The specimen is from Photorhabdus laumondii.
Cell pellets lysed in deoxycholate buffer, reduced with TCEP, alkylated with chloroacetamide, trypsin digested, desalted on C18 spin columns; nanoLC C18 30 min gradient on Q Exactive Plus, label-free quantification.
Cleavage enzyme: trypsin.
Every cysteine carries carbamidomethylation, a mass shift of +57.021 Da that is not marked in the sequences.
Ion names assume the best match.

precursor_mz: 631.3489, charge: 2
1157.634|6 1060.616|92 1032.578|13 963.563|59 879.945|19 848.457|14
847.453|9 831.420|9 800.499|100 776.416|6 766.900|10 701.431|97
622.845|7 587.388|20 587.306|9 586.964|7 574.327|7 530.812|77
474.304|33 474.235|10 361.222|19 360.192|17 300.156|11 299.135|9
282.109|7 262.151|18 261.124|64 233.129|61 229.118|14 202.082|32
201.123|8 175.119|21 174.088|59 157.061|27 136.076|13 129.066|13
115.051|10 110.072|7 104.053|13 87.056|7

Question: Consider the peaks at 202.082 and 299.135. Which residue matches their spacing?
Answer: Gap 97.053: proline (P), residue mass 97.053.

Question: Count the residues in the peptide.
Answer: The peptide has 11 residues.

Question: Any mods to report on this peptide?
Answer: No reportable modification.

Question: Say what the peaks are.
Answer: 175.12: y1 +R, 262.15: y2 +S, 361.22: y3 +V, 474.30: y4 +L, 587.39: y5 +L, 701.43: y6 +N, 800.50: y7 +V, 963.56: y8 +Y, 1060.62: y9 +P, 530.81: y9(2+), 574.33: y10(2+) +S, 202.08: b2 +NS, 299.14: b3 +P, 282.11: b3-17, 87.06: a1, 174.09: a2, 233.13: internal PY-28, 261.12: internal PY, 360.19: internal PYV, 474.24: internal PYVN, 136.08: imm Y

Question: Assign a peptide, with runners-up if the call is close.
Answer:
* NSPYVNLLVSR: 0.99